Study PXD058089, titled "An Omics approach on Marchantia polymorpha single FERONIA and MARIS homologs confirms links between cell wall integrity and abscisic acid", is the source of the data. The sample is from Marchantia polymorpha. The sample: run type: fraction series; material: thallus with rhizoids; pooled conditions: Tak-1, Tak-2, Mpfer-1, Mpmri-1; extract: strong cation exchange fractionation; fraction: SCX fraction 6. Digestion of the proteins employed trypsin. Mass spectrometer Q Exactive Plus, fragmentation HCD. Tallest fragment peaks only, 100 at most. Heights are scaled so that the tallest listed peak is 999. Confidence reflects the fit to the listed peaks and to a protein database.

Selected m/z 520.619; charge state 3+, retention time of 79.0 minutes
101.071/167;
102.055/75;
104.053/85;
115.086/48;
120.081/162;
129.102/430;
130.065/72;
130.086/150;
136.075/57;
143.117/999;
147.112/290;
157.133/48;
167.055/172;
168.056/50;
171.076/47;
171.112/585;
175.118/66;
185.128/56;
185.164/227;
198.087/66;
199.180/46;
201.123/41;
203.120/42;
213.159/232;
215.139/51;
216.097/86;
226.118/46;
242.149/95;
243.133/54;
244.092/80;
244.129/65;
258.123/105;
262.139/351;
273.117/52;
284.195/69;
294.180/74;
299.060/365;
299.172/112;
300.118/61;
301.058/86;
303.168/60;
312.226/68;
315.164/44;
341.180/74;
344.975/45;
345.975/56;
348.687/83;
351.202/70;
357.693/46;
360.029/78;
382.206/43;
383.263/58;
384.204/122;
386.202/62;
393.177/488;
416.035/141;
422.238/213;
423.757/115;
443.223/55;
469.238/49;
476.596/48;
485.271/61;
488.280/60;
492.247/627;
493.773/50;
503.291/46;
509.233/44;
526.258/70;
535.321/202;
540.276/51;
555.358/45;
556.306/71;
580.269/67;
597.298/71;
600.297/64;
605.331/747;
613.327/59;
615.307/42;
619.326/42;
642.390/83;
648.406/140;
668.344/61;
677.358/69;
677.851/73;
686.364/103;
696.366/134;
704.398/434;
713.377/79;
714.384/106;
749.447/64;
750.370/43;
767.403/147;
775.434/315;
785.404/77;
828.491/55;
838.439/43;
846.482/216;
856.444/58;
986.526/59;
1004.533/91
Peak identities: 101.071 Imm-Q; 104.053 Imm-M; 129.102 y1-H2O; 130.086 y1-NH3; 143.117 a2; 147.112 y1; 171.112 b2; 185.164 int(VI-CO); 198.087 int(QS-H2O); 213.159 int(VI); 216.097 int(QS); 242.149 int(AAV); 244.129 y2-H2O; 262.139 y2; 273.117 int(QSG); 284.195 int(AVI); 299.172 b3; 303.168 y5++; 312.226 int(VIV); 315.164 int(VQS); 383.263 int(AVIV); 386.202 b4; 393.177 y3; 443.223 b5; 492.247 y4; 493.773 y10-H2O++; 556.306 b6; 605.331 y5; 613.327 b7; 686.364 y14-H2O++; 696.366 b8-H2O; 704.398 y6; 767.403 b9-H2O; 775.434 y7; 838.439 b10-H2O; 856.444 b10; 986.526 y10-H2O; 1004.533 y10
Leading candidate: AVQSGLGTAAVIVMDK
Estimated confidence: 99%
PTMs: none; Chemical formula: C67H118N18O22S; Neutral mass: 1558.835 Da; Order not shown by the fragments: A1-V2, T8-A9
Further peaks fit a co-eluting peptide: IKNEIDPTLIAGFK, 3+, precursor 520.30. Ions: 294.180 y2; 351.202 y3; 422.238 y4; 485.271 b4; 535.321 y5; 648.406 y6; 713.377 b6; 749.447 y7